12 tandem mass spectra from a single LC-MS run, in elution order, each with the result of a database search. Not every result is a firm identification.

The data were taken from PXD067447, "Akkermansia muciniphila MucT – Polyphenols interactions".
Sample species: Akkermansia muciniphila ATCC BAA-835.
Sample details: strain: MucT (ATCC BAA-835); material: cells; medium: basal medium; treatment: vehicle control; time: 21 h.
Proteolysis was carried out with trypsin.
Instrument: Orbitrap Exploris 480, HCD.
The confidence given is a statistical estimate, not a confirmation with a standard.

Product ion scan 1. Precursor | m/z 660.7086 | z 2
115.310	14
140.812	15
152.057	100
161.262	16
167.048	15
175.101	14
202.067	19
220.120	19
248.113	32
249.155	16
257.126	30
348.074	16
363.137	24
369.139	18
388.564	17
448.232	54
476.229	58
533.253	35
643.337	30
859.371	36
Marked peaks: -
Plausible peptides: unidentified

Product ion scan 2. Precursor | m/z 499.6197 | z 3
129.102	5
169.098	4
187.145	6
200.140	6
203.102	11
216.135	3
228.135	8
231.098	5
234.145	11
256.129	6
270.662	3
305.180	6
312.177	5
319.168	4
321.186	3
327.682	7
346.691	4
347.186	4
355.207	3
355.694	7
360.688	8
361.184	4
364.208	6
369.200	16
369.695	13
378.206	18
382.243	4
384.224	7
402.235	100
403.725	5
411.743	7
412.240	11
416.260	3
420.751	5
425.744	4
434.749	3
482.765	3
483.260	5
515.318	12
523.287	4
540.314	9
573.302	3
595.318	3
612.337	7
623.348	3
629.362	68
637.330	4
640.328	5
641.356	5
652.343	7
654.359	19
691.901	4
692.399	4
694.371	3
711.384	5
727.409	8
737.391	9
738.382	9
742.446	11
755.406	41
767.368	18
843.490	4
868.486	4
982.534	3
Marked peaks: -
Plausible peptides: none found

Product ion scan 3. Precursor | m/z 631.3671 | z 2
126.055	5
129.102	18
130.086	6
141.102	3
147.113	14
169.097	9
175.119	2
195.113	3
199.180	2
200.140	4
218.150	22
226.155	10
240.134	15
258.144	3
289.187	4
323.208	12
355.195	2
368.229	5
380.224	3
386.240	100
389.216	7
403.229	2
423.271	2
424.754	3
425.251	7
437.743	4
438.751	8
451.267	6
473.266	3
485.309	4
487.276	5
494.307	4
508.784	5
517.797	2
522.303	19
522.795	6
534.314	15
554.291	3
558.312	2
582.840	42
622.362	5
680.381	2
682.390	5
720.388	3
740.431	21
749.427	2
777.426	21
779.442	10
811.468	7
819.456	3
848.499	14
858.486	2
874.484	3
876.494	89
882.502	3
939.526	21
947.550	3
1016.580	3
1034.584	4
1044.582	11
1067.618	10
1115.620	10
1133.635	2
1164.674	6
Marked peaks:
| m/z | ion |
|---|---|
| 147.11 | y(1) +K |
| 779.44 | y(6) |
| 876.49 | y(7) +P |
| 438.75 | y(7)++ |
| 258.14 | b(2) +K[Acetyl]S |
| 386.24 | b(3) +K |
| 1115.62 | b(9) |
| 558.31 | b(9)++ |
| 129.10 | y(1)-H2O |
| 130.09 | y(1)-NH3 |
| 858.49 | y(7)-H2O |
| 240.13 | b(2)-H2O |
| 368.23 | b(3)-H2O |
| 622.36 | precursor-H2O++ |
| 141.10 | PA-CO internal |
| 169.10 | PA internal |
| 226.16 | KP internal |
Plausible peptides:
1. K[Acetyl]SKPAELYRK | 40%

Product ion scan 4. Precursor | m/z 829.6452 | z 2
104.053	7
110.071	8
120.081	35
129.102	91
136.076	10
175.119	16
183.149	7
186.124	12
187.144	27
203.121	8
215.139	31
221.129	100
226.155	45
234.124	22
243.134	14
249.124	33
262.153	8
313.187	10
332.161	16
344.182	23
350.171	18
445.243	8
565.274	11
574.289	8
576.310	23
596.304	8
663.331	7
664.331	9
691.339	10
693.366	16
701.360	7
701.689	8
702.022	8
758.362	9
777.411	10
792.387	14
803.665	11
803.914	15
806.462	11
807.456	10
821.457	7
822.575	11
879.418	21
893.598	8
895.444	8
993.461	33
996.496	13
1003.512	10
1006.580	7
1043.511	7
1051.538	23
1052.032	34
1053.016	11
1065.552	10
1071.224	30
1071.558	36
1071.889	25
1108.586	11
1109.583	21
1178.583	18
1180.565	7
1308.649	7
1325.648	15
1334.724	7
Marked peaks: -
Plausible peptides: none found
Part of the spectrum fits: TFTLELPKPPSGEKSAIELPSKSTYIFGKNSTDSNISR/5 at m/z 828.84, with y(1) 175.12, b(2) 249.12, y(2) 262.15, b(3) 350.17, y(5) 576.31, y(6) 691.34, y(7) 792.39, y(8) 879.42, y(9) 993.46, y(11) 1178.58, y(12) 1325.65

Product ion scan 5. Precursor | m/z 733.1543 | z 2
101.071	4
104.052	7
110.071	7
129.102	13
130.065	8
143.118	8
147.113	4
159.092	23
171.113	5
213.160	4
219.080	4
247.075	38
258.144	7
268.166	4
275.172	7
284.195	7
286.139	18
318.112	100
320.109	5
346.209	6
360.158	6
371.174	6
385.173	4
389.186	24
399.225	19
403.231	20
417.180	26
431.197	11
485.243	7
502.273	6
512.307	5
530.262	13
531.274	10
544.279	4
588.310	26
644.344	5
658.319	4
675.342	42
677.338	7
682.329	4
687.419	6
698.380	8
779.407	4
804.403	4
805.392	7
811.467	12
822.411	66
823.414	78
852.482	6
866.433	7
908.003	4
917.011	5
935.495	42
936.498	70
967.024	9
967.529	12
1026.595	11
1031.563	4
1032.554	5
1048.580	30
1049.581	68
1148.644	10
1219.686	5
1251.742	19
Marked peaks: -
Plausible peptides: not identified
Part of the spectrum fits: MDAVLLFSGQGAQK/2 at m/z 732.88, with y(1) 147.11, b(2) 247.08, y(2) 275.17, b(3) 318.11, y(3) 346.21, y(4) 403.23, b(4) 417.18, b(5) 530.26, y(6) 588.31, y(7) 675.34, y(8) 822.41, y(9) 935.50, y(10) 1048.58

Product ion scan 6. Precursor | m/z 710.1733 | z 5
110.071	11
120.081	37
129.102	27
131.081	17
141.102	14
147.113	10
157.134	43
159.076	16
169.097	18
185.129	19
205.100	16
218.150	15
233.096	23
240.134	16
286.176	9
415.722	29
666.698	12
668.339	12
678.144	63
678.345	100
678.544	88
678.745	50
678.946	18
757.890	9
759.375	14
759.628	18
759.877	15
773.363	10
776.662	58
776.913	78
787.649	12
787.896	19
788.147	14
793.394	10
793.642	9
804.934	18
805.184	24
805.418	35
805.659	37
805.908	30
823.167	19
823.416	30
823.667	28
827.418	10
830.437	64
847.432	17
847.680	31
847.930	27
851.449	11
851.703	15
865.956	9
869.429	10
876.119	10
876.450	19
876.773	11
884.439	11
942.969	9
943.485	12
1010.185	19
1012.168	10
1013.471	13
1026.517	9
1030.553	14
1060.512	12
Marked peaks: -
Plausible peptides: no peptide assigned

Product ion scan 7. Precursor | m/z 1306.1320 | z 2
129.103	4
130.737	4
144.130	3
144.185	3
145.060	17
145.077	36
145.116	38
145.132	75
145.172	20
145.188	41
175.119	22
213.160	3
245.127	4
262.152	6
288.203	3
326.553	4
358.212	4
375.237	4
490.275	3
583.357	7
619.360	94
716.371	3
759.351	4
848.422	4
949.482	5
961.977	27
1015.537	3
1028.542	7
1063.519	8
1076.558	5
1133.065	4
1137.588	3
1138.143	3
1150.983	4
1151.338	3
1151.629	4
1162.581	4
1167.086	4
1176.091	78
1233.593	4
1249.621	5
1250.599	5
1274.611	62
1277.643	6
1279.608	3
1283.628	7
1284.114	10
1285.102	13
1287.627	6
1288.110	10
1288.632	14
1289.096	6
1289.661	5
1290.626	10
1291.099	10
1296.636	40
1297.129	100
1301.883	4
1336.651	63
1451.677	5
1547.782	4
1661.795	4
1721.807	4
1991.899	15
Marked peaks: -
Plausible peptides: not identified
Part of the spectrum fits: GSDSLVEALRMDSSVNTGGDMLLSR/2 at m/z 1305.63, with b(2) 145.06, y(1) 175.12, y(2) 262.15, y(3) 375.24, y(5) 619.36, b(8) 759.35, y(9) 949.48, b(10) 1028.54, y(10) 1063.52, y(11) 1162.58, y(12) 1249.62, b(12) 1274.61, y(13) 1336.65, y(14) 1451.68, b(20) 1991.90

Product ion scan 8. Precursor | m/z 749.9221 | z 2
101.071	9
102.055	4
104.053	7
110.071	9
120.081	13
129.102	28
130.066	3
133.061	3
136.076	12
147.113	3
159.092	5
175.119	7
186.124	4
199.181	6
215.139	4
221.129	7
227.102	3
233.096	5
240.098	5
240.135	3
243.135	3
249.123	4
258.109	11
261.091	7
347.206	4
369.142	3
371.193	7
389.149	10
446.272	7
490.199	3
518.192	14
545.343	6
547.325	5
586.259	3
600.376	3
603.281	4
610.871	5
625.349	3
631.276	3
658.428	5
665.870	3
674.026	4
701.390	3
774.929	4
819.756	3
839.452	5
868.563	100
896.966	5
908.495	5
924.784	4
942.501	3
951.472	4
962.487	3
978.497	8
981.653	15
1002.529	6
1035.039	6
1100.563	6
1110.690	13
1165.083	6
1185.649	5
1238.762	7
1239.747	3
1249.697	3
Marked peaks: -
Plausible peptides: unassigned

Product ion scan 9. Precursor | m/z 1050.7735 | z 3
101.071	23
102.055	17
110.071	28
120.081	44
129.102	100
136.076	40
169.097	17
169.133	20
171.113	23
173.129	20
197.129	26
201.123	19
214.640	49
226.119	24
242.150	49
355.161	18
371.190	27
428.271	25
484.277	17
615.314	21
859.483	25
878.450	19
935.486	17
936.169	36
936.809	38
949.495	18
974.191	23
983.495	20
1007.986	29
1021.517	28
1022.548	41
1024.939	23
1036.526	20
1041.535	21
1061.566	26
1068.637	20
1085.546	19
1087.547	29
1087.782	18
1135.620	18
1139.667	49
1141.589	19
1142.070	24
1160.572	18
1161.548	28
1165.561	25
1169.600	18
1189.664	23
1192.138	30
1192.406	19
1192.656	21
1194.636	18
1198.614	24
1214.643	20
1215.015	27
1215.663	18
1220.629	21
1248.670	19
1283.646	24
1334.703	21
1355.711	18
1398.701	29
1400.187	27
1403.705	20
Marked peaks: -
Plausible peptides: not identified

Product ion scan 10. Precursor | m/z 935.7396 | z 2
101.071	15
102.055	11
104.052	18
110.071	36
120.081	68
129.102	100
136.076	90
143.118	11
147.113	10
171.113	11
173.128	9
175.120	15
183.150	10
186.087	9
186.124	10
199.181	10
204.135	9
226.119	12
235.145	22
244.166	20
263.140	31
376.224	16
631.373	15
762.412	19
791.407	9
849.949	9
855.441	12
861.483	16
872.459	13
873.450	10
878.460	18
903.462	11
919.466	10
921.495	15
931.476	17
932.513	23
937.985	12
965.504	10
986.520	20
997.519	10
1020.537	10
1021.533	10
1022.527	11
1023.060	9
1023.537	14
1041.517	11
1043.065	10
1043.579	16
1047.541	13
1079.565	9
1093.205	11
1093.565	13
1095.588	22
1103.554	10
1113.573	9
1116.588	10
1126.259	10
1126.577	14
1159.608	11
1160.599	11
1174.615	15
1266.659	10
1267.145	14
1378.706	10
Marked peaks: -
Plausible peptides: no reliable match

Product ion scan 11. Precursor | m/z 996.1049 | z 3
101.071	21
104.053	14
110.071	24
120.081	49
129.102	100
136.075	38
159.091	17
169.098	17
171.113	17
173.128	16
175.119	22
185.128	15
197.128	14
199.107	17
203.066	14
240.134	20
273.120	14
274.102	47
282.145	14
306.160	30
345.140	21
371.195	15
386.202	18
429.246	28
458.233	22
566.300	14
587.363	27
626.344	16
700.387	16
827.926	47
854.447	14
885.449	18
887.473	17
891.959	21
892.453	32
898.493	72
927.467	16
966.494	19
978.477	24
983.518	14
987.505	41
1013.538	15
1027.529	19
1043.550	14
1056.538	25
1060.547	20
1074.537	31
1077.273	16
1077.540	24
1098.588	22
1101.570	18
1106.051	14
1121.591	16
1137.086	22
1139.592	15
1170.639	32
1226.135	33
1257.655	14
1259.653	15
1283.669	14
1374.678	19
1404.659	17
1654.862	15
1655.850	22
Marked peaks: -
Plausible peptides: not identified

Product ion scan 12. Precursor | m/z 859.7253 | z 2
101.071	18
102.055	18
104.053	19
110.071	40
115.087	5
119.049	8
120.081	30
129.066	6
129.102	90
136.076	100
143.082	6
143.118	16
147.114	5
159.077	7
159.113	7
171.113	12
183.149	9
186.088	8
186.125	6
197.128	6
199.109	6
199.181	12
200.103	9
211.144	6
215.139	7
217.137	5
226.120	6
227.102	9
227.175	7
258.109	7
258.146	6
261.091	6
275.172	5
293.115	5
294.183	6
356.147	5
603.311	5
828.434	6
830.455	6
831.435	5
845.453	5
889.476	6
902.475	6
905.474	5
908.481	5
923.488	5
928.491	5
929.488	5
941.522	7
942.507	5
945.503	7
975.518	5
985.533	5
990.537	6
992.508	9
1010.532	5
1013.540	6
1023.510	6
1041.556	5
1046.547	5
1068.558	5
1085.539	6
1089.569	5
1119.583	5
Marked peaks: -
Plausible peptides: not identified